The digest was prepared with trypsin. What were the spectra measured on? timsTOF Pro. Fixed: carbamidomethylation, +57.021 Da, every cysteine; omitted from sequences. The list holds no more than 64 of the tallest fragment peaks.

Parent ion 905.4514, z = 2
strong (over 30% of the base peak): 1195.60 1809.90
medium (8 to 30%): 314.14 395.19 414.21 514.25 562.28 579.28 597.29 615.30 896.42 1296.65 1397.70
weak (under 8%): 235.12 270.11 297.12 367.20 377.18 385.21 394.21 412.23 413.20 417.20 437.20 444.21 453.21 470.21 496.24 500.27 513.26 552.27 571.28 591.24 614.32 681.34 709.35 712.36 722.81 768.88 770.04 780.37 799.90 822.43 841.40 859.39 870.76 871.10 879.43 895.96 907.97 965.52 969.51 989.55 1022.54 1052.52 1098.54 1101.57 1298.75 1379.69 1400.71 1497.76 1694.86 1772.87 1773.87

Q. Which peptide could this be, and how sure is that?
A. N[+0.9840]PTVTTPEFLFTNAEK 0.98

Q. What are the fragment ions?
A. precursor 1809.90, y10 1195.60, b6-18 597.29, y12 1397.70, b5 514.25, b6 615.30, b4-18 395.19, b3 314.14, y11 1296.65, y5 562.28, y15 1694.86, b4 413.20, y6 709.35, a4 385.21, y7 822.43, b5-18 496.24, y9 1098.54, int PTVTT 500.27, b10 1101.57, y4-17 444.21, b7 712.36, y12-18 1379.69, y8 969.51, b8 841.40

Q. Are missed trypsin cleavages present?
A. The peptide contains none.

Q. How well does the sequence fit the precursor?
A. Theory gives m/z 905.4489; the error is then +2.8 ppm.

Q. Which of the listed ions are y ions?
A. y5, y6, y7, y8, y9, y10, y11, y12 and y15.